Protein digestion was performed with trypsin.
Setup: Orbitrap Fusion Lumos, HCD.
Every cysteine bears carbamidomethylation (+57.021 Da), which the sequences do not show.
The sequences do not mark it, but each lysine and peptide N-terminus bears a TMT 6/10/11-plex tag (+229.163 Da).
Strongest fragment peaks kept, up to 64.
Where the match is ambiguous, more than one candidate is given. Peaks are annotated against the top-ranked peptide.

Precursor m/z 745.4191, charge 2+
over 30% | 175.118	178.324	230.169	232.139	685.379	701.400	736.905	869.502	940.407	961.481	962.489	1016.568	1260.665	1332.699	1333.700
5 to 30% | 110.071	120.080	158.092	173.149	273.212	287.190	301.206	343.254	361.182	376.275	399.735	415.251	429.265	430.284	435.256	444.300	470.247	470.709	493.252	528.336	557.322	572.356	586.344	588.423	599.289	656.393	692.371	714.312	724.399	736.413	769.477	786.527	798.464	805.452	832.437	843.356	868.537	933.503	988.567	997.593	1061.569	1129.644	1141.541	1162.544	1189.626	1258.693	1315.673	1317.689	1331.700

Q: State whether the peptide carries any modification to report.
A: Nope.

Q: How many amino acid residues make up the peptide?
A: It contains 11 residues.

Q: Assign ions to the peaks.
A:
120.080 → imm F
158.092 → y1-NH3
175.118 → y1
230.169 → intact tag
232.139 → y2
273.212 → a1
301.206 → b1
361.182 → y3
429.265 → b2
557.322 → b3
685.379 → b4
692.371 → y6
736.413 → precursor-H2O++
736.905 → precursor-NH3++
798.464 → b5
805.452 → y7
869.502 → b6
933.503 → y8
988.567 → a7
1016.568 → b7
1061.569 → y9
1129.644 → b8
1189.626 → y10
1258.693 → b9

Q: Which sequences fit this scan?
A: AQQQLAFLEGR (99%)

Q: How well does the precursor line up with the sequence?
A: m/z calculated: 745.4199. Resulting error: -1.0 ppm.